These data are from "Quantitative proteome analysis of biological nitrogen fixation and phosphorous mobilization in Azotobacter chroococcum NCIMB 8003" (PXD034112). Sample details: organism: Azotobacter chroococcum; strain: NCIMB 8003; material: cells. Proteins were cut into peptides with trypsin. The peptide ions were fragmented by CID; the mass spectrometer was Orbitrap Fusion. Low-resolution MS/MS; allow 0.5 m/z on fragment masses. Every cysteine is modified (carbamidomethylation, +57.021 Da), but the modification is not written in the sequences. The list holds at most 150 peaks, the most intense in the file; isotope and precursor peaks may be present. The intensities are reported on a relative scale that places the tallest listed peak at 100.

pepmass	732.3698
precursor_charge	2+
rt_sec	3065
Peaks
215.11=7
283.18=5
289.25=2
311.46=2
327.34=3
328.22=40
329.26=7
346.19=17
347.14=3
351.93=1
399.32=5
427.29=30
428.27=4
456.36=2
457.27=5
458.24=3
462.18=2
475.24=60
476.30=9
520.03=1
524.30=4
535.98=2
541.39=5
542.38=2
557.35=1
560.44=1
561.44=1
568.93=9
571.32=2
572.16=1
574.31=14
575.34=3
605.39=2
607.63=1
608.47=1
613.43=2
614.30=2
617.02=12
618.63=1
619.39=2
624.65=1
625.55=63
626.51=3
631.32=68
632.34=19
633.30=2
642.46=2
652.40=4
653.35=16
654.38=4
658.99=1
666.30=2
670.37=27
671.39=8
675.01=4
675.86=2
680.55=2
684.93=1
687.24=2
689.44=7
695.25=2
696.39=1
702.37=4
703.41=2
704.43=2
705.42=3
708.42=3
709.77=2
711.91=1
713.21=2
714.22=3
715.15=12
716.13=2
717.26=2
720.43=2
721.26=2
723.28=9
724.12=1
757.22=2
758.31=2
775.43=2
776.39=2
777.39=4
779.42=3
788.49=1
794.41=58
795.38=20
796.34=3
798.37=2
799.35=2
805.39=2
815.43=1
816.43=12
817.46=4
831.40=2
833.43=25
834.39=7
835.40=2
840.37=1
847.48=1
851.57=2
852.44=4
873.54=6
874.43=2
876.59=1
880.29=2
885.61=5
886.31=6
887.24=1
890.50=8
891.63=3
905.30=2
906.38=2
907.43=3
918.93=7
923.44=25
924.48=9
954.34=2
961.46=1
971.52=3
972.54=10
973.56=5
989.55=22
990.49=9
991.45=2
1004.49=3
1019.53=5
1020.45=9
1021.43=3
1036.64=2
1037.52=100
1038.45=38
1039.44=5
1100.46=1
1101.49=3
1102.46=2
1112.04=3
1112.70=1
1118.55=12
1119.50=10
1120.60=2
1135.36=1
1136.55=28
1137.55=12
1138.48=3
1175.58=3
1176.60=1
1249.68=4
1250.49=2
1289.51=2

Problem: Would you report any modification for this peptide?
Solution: No, nothing to report.

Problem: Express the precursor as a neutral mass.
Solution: 1462.725 Da [(m/z − 1.00728) × 2].

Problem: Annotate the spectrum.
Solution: {"346.19": "y3", "475.24": "y4", "574.31": "y5", "631.32": "y6", "794.41": "y7", "923.44": "y8", "1037.52": "y9", "1136.55": "y10", "568.93": "y10++", "1249.68": "y11", "625.55": "y11++", "215.11": "b2", "328.22": "b3", "427.29": "b4", "541.39": "b5", "670.37": "b6", "833.43": "b7", "890.50": "b8", "989.55": "b9", "1118.55": "b10", "1175.58": "b11", "457.27": "y4-H2O", "614.30": "y6-NH3", "777.39": "y7-NH3", "1019.53": "y9-H2O", "1020.45": "y9-NH3", "524.30": "b5-NH3", "652.40": "b6-H2O", "653.35": "b6-NH3", "816.43": "b7-NH3", "971.52": "b9-H2O", "972.54": "b9-NH3", "1101.49": "b10-NH3", "399.32": "a4", "805.39": "a7", "723.28": "precursor-H2O++", "428.27": "b4 isotope", "476.30": "y4 isotope", "542.38": "b5 isotope", "575.34": "y5 isotope", "632.34": "y6 isotope", "654.38": "b6-NH3 isotope", "671.39": "b6 isotope", "795.38": "y7 isotope", "817.46": "b7-NH3 isotope", "834.39": "b7 isotope", "891.63": "b8 isotope", "924.48": "y8 isotope", "973.56": "b9-NH3 isotope", "990.49": "b9 isotope", "1021.43": "y9-NH3 isotope", "1038.45": "y9 isotope", "1102.46": "b10-NH3 isotope", "1137.55": "y10 isotope", "1176.60": "b11 isotope", "1250.49": "y11 isotope"}

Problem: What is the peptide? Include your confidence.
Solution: DVLVNEYGVEGNR (near certain, 99%)

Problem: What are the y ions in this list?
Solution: y3, y4, y5, y6, y7, y8, y9, y10 and y11.

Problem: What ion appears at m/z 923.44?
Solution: m/z 923.44 is y8: the last 8 residues (EYGVEGNR), charge 1+.

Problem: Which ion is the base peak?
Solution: It is y9 at m/z 1037.52: the last 9 residues (NEYGVEGNR), charge 1+.